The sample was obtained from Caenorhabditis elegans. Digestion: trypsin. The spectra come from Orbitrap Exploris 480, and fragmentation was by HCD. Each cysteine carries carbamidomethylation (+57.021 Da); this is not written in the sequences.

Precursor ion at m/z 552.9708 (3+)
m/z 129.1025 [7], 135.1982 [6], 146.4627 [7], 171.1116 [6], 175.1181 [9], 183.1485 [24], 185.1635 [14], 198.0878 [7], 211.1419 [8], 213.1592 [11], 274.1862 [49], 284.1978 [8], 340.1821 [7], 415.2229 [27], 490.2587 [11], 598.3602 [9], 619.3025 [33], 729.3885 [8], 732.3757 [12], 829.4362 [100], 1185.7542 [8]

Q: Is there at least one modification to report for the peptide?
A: None.

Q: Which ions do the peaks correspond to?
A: 175.1181 -> y1 +R, 274.1862 -> y2 +V, 490.2587 -> y4 +TD, 619.3025 -> y5 +E, 732.3757 -> y6 +L, 829.4362 -> y7 +P, 415.2229 -> y7++, 213.1592 -> b2 +LV, 284.1978 -> b3 +A, 598.3602 -> b6 +VQS, 729.3885 -> b7 +M, 185.1635 -> a2, 171.1116 -> internal-VA, 183.1485 -> internal-PL-CO, 211.1419 -> internal-PL

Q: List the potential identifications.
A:
  LVAVQSMVPLETDVR [0.99]

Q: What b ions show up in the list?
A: b2, b3, b6 and b7.

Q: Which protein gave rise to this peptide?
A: Condensin complex subunit capg-1 (capg-1, G5EFJ4), residues 292 to 306.